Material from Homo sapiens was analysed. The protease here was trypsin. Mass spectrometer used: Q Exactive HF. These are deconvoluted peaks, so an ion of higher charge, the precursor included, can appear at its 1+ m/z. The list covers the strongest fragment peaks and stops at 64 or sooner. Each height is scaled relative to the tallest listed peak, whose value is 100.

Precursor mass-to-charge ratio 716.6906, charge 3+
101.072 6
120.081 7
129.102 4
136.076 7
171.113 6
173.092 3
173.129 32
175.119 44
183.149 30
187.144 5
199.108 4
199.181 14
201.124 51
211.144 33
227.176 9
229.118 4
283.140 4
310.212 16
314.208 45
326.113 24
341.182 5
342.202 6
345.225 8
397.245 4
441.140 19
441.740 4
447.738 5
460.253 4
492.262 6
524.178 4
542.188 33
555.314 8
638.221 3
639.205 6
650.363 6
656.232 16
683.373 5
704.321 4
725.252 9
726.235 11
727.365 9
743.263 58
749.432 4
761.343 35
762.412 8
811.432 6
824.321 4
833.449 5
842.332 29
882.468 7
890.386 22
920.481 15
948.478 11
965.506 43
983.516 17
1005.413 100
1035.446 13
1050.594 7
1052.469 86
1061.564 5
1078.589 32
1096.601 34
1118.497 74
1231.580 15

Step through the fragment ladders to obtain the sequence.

Precursor at m/z 716.6906 and 3+, hence neutral mass 2147.050 Da.

From the C-terminus, the y series, with water plus one proton (19.018) as its origin:
y1 175.119: +156.101 = R
y2 326.113: +150.994 = C(+47.98)
y3 441.140: +115.027 = D
y4 542.188: +101.048 = T
y5 656.232: +114.044 = N
y6 743.263: +87.031 = S
y7 842.332: +99.069 = V
y9 1052.469: +210.137 = a gap that could be L/I + P
Final y -> MH+: 1095.59 = a gap that this step does not resolve

The b series goes from the N-terminus, and its starting value is a proton (1.007):
b2 199.108: +198.101 = a gap that could be P + T
b? 555.314: +356.206 = a gap that this step does not resolve
b? 683.373: +128.059 = Q
b? 811.432: +128.059 = Q
b? 882.468: +71.036 = A
b? 983.516: +101.048 = T
b? 1096.601: +113.085 = L/I

Combined: <198.101><356.206>QQATL<210.137>VSNTDC[+47.9847]R. These steps give only the mass of each gap. Read L as L or I.

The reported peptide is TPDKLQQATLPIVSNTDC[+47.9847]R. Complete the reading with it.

198.101: TP, 198.100 by calculation
356.206: DKL, 356.206 by calculation
210.137: PI, 210.137 by calculation
Total: 2147.053 Da calculated, 2147.050 Da from the precursor.

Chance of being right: 0.90
Peaks accounted for:
| m/z | ion |
|---|---|
| 175.119 | y1 |
| 326.113 | y2 |
| 441.140 | y3 |
| 542.188 | y4 |
| 656.232 | y5 |
| 743.263 | y6 |
| 842.332 | y7 |
| 1052.469 | y9 |
| 199.108 | b2 |
| 555.314 | b5 |
| 683.373 | b6 |
| 811.432 | b7 |
| 882.468 | b8 |
| 441.740 | b8^2+ |
| 983.516 | b9 |
| 492.262 | b9^2+ |
| 1096.601 | b10 |
| 524.178 | y4-18 |
| 638.221 | y5-18 |
| 639.205 | y5-17 |
| 725.252 | y6-18 |
| 726.235 | y6-17 |
| 824.321 | y7-18 |
| 1035.446 | y9-17 |
| 965.506 | b9-18 |
| 1078.589 | b10-18 |
| 171.113 | a2 |
| 173.092 | internal-AT |
| 183.149 | internal-LP-28 |
| 211.144 | internal-LP |
| 310.212 | internal-PIV |
| 341.182 | internal-PDK |
| 397.245 | internal-PIVS |
| 101.072 | imm Q |